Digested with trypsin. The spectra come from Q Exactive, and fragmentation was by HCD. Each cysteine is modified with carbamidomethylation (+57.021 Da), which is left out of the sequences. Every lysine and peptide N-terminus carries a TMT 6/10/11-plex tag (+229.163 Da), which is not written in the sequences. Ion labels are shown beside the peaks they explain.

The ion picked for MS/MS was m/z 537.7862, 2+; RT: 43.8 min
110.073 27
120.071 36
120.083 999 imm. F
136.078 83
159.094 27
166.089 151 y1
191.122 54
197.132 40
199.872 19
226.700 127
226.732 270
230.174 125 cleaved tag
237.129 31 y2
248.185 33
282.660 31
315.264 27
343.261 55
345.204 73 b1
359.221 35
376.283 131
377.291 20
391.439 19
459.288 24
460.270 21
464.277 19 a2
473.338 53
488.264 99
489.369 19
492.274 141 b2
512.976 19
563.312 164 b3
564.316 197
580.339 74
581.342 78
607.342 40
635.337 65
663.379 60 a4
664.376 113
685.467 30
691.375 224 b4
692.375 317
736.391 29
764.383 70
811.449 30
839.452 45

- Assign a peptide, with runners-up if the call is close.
  DFAQFAF
Confidence: almost certain